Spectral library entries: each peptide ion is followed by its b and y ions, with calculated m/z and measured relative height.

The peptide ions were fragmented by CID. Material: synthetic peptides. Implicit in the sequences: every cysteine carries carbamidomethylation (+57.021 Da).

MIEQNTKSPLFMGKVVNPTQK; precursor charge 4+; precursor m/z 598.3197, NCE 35
1. (245.132,2) "b(2)"
2. (485.788,2) "y(9) 2+"
3. (486.943,4) "y(13) 3+"
4. (515.953,2) "y(14) 3+"
5. (535.942,2) "b(14) 3+"
6. (551.308,2) "y(10) 2+"
7. (571.797,1) "b(10) 2+"
8. (587.315,5) "y(5)"
9. (624.842,4) "y(11) 2+"
10. (673.035,7) "y(18) 3+"
11. (681.384,2) "y(12) 2+"
12. (686.383,1) "y(6)"
13. (710.852,8) "b(12) 2+"
14. (716.049,100) "y(19) 3+"
15. (729.911,4) "y(13) 2+"
16. (753.744,30) "y(20) 3+"
17. (773.427,3) "y(14) 2+"
18. (785.452,3) "y(7)"
19. (803.410,1) "b(14) 2+"

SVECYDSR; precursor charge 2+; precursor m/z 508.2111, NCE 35
1. (175.119,26) "y(1)"
2. (187.108,28) "b(2)"
3. (262.151,31) "y(2)"
4. (316.150,13) "b(3)"
5. (350.640,2) "y(5) 2+"
6. (377.178,32) "y(3)"
7. (415.161,82) "y(6) 2+"
8. (464.695,89) "y(7) 2+"
9. (476.181,66) "b(4)"
10. (540.241,36) "y(4)"
11. (639.244,15) "b(5)"
12. (700.272,52) "y(5)"
13. (754.271,19) "b(6)"
14. (829.315,100) "y(6)"
15. (841.303,26) "b(7)"
16. (928.383,2) "y(7)"

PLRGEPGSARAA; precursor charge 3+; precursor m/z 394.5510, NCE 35
1. (211.144,1) "b(2)"
2. (238.135,3) "y(5) 2+"
3. (277.158,17) "b(5) 2+"
4. (315.172,31) "y(7) 2+"
5. (317.193,4) "y(3)"
6. (325.685,15) "b(6) 2+"
7. (354.195,17) "b(7) 2+"
8. (367.245,2) "b(3)"
9. (379.693,4) "y(8) 2+"
10. (388.230,100) "y(4)"
11. (475.262,14) "y(5)"
12. (486.254,7) "y(10) 2+"
13. (511.281,1) "b(10) 2+"
14. (532.284,13) "y(6)"
15. (542.797,9) "y(11) 2+"
16. (546.799,3) "b(11) 2+"
17. (553.309,23) "b(5)"
18. (629.337,7) "y(7)"
19. (707.383,2) "b(7)"

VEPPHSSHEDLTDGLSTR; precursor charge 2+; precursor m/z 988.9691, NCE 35
1. (533.304,6) "y(5)"
2. (777.861,10) "y(14) 2+"
3. (826.387,2) "y(15) 2+"
4. (862.463,3) "y(8)"
5. (874.914,100) "y(16) 2+"
6. (1115.475,1) "b(10)"
7. (1243.591,1) "y(11)"
8. (1330.623,2) "y(12)"
9. (1417.655,2) "y(13)"
10. (1444.634,3) "b(13)"

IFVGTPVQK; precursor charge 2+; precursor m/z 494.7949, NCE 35
1. (261.160,53) "b(2)"
2. (315.184,3) "y(6) 2+"
3. (360.228,14) "b(3)"
4. (364.719,5) "y(7) 2+"
5. (417.250,3) "b(4)"
6. (438.253,4) "y(8) 2+"
7. (471.293,14) "y(4)"
8. (518.297,4) "b(5)"
9. (572.340,6) "y(5)"
10. (629.362,48) "y(6)"
11. (728.430,100) "y(7)"
12. (842.477,3) "b(8)"
13. (875.499,4) "y(8)"

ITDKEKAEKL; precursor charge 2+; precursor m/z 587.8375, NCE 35
1. (260.197,8) "y(2)"
2. (458.261,4) "b(4)"
3. (480.772,12) "y(8) 2+"
4. (522.290,100) "b(9) 2+"
5. (531.295,42) "y(9) 2+"
6. (587.304,8) "b(5)"
7. (717.414,8) "y(6)"
8. (845.509,8) "y(7)"
9. (915.478,12) "b(8)"
10. (960.536,8) "y(8)"

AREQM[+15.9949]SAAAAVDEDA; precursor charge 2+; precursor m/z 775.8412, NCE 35
1. (334.124,3) "y(3)"
2. (357.188,2) "b(3)"
3. (431.198,7) "b(8) 2+"
4. (449.151,27) "y(4)"
5. (466.716,4) "b(9) 2+"
6. (485.247,3) "b(4)"
7. (502.235,19) "b(10) 2+"
8. (548.220,26) "y(5)"
9. (551.769,16) "b(11) 2+"
10. (609.283,8) "b(12) 2+"
11. (619.257,29) "y(6)"
12. (632.282,8) "b(5)"
13. (673.804,17) "b(13) 2+"
14. (690.294,22) "y(7)"
15. (719.314,5) "b(6)"
16. (731.317,55) "b(14) 2+"
17. (740.323,2) "y(14) 2+"
18. (761.331,17) "y(8)"
19. (790.351,26) "b(7)"
20. (832.368,2) "y(9)"
21. (861.388,41) "b(8)"
22. (919.400,4) "y(10)"
23. (932.425,66) "b(9)"
24. (1003.463,71) "b(10)"
25. (1066.436,2) "y(11)"
26. (1102.531,100) "b(11)"
27. (1217.558,11) "b(12)"
28. (1323.537,2) "y(13)"
29. (1346.600,1) "b(13)"

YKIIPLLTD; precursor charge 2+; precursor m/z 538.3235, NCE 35
1. (235.092,9) "y(2)"
2. (292.166,3) "b(2)"
3. (348.177,2) "y(3)"
4. (405.250,4) "b(3)"
5. (421.281,2) "b(7) 2+"
6. (461.261,2) "y(4)"
7. (471.805,19) "b(8) 2+"
8. (518.334,91) "b(4)"
9. (558.313,100) "y(5)"
10. (615.386,2) "b(5)"
11. (671.397,3) "y(6)"
12. (728.471,4) "b(6)"
13. (784.482,3) "y(7)"
14. (841.555,19) "b(7)"
15. (942.602,3) "b(8)"